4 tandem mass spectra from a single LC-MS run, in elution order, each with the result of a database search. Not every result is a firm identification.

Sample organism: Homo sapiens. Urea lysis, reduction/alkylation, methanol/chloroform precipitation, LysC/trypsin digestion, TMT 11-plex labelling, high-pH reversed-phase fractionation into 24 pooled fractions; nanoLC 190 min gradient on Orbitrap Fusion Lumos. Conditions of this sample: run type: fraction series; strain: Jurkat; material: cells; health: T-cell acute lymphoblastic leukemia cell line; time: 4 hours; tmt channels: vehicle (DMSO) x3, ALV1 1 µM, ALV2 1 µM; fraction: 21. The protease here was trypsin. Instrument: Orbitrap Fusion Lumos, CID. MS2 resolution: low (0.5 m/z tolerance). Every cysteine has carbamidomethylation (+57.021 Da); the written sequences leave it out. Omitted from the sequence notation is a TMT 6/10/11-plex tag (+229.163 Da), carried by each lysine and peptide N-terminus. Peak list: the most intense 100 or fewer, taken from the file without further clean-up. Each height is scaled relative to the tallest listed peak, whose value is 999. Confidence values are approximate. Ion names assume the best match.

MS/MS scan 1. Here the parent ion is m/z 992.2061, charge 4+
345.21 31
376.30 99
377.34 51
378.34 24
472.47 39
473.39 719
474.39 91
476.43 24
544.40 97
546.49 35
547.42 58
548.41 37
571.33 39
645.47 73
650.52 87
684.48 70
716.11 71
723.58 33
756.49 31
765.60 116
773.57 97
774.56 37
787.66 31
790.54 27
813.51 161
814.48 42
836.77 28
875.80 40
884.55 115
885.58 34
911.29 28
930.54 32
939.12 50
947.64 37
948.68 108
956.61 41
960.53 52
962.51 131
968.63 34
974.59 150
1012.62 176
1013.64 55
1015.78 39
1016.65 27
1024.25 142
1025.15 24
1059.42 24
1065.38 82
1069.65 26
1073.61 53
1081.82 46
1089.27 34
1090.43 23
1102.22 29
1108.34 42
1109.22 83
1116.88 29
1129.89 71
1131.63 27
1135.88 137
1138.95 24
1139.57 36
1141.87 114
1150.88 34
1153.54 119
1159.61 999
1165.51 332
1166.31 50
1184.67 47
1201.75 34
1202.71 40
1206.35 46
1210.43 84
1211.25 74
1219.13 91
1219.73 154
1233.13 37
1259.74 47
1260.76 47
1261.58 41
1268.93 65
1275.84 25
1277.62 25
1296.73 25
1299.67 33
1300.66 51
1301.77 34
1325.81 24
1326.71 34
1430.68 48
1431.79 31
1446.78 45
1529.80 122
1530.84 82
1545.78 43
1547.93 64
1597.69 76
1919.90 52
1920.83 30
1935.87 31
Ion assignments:
376.30 → y_1
473.39 → y_2
544.40 → y_3
645.47 → y_4
773.57 → y_5
1024.25 → y_17^2+
1219.13 → y_20^2+
345.21 → b_1
571.33 → b_3
684.48 → b_4
813.51 → b_5
884.55 → b_6
1012.62 → b_7
1069.65 → b_8
1184.67 → b_9
1299.67 → b_10
650.52 → b_10^2+
1430.68 → b_11
1529.80 → b_12
765.60 → b_12^2+
1919.90 → b_15
1109.22 → b_18^2+
1165.51 → b_30^3+
756.49 → y_5-17
1210.43 → y_20-18^2+ or y_20-17^2+
474.39 → y_2 M+1
774.56 → y_5 M+1
814.48 → b_5 M+1
885.58 → b_6 M+1
1013.64 → b_7 M+1
1431.79 → b_11 M+1
1530.84 → b_12 M+1
1920.83 → b_15 M+1
Proposed peptide: DPELEAQGDDMVCDDPEAGEM(ox)TSENLVQTAPK 95%
Explained intensity: 44%; Bond coverage: 18 of 31; Taxon: Homo sapiens; Stretches of unproven order: P2-E3, C13-D15, P16-A18, G19-V27

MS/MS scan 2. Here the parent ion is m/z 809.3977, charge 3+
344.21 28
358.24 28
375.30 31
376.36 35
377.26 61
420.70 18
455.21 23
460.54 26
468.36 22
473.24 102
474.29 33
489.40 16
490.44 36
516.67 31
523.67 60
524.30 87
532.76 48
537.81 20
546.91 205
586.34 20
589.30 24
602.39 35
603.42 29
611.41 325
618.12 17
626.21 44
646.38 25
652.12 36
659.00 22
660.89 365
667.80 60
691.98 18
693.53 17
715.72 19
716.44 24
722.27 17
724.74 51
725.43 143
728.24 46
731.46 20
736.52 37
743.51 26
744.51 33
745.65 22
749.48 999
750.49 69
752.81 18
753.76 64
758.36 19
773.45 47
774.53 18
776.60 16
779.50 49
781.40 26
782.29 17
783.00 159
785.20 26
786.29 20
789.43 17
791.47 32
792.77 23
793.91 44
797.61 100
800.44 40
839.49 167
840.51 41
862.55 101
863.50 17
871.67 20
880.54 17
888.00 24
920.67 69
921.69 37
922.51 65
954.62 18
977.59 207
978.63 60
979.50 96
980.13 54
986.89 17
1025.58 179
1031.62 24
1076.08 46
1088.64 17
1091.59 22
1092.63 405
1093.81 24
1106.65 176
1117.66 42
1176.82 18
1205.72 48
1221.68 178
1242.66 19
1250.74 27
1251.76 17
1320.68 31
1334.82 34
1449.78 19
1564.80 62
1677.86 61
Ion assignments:
377.26 → y_3
524.30 → y_4
749.48 → y_6
375.30 → y_6^2+
862.55 → y_7
977.59 → y_8
1106.65 → y_9
1205.72 → y_10
1334.82 → y_11
589.30 → b_3
736.52 → b_4
922.51 → b_6
979.50 → b_7
1092.63 → b_8
546.91 → b_8^2+
1221.68 → b_9
611.41 → b_9^2+
1320.68 → b_10
660.89 → b_10^2+
1449.78 → b_11
725.43 → b_11^2+
1564.80 → b_12
783.00 → b_12^2+
1677.86 → b_13
839.49 → b_13^2+
888.00 → b_14^2+
1025.58 → b_16^2+
1076.08 → b_17^2+
731.46 → y_6-18
602.39 → b_9-18^2+
1117.66 → b_18-18^2+
779.50 → a_5
750.49 → y_6 M+1
863.50 → y_7 M+1
978.63 → y_8 M+1
1093.81 → b_8 M+1
Proposed peptide: VMEM(ox)ADGIEVEDLPQFTTR 90%; or VM(ox)EMADGIEVEDLPQFTTR 5%
Explained intensity: 70%; Bond coverage: 14 of 18; Taxon: Homo sapiens; Stretches of unproven order: V1-E3, A5-D6, T18-R19

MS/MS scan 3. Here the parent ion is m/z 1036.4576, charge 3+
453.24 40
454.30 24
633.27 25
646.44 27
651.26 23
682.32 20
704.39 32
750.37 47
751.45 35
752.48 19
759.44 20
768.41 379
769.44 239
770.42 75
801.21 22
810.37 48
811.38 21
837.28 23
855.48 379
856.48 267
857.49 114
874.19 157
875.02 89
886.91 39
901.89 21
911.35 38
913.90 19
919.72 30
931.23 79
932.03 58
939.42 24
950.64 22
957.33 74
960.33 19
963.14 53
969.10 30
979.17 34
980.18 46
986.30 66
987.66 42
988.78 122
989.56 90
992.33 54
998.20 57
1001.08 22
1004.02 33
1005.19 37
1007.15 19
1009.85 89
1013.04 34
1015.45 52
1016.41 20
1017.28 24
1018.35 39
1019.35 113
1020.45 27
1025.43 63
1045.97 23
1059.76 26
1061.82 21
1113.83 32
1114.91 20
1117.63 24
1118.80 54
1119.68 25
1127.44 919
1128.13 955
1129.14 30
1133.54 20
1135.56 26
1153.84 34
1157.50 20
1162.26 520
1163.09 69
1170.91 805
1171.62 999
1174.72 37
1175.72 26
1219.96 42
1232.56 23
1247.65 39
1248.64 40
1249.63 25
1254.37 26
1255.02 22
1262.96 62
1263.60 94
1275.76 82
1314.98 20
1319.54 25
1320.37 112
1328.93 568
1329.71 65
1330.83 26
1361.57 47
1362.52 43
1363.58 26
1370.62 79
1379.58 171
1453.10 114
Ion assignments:
453.24 → y_4
768.41 → y_7
855.48 → y_8
1018.35 → y_9
1361.57 → y_12
759.44 → b_5
874.19 → b_14^2+
988.78 → b_16^2+
1127.44 → b_18^2+
1170.91 → b_19^2+
750.37 → y_7-18
769.44 → y_7 M+1
856.48 → y_8 M+1
1362.52 → y_12 M+1
Proposed peptide: DDGELGGNFLHSFQNDNYSPSMTM(ox)SV 70%; or DDGELGGNFLHSFQNDNYSPSM(ox)TMSV 25%
Taxon: Homo sapiens

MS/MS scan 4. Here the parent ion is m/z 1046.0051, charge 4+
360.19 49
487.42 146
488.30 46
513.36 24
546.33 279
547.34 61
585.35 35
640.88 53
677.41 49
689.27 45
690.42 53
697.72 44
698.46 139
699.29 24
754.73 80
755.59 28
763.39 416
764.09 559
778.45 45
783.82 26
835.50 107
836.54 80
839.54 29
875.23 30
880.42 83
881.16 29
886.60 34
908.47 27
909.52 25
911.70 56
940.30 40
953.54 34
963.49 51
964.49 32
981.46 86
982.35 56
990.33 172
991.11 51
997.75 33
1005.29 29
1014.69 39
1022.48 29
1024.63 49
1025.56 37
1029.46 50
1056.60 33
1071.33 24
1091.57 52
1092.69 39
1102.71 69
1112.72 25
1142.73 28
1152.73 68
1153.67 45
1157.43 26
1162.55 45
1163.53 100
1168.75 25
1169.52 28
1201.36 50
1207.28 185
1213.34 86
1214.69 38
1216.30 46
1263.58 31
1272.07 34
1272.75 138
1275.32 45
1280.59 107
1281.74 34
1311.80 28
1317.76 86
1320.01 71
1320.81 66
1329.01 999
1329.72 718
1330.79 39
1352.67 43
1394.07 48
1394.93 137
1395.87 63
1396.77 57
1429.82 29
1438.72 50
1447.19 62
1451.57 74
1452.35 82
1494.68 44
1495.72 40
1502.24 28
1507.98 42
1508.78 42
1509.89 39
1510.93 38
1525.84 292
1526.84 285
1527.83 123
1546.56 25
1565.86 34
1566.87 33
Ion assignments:
360.19 → y_3
546.33 → y_4
677.41 → y_5
778.45 → y_6
835.50 → y_7
963.49 → y_8
1091.57 → y_9
1162.55 → y_10
1329.01 → y_25^2+
487.42 → b_3
839.54 → b_7
953.54 → b_8
1024.63 → b_9
1152.73 → b_10
1394.93 → b_12
1525.84 → b_13
763.39 → b_13^2+
990.33 → b_17^2+
1508.78 → b_13-17
1272.75 → b_23-18^2+
1280.59 → y_24^2+ or b_11
488.30 → b_3 M+1
547.34 → y_4 M+1
964.49 → y_8 M+1
1025.56 → b_9 M+1
1092.69 → y_9 M+1
1153.67 → b_10 M+1
1395.87 → b_12 M+1
1509.89 → b_13-17 M+1
1526.84 → b_13 M+1
Proposed peptide: VSAPPGTNAQQNMPPQMMGGPIQASAEVAQQGTMWQGR 90%
Explained intensity: 46%; Bond coverage: 16 of 37; Taxon: Homo sapiens; Stretches of unproven order: V1-A3, P4-T7, Q11-N12, P14-M17, M18-V28, Q36-R38